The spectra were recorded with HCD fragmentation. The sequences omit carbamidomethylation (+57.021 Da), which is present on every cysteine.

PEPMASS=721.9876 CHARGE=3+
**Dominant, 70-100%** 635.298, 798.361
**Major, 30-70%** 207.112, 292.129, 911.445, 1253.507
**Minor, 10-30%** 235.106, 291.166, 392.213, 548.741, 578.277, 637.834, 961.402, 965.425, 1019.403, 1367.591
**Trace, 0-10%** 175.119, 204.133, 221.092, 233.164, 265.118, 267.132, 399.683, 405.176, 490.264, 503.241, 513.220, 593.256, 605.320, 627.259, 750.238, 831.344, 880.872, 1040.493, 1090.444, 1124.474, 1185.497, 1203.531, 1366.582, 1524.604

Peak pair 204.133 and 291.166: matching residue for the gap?
Gap of 87.033 observed, consistent with residue mass 87.032 for serine (S).

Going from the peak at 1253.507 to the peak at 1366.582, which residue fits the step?
The peaks are 113.075 apart, matching leucine or isoleucine (L/I) with residue mass 113.084.

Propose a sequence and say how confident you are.
AYGLVHCCYEIYGGETSGK 99%

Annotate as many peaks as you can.
204.133 → y2
207.112 → a2
221.092 → internal-YG
235.106 → b2
291.166 → y3
292.129 → b3
392.213 → y4
399.683 → y8++
503.241 → y5-H2O
578.277 → y6
627.259 → b10++
635.298 → y7
798.361 → y8
911.445 → y9
961.402 → b8
965.425 → y17++
1040.493 → y10
1124.474 → b9
1253.507 → b10
1366.582 → b11
1367.591 → b11 iso1

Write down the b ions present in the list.
b2, b3, b8, b9, b10 and b11.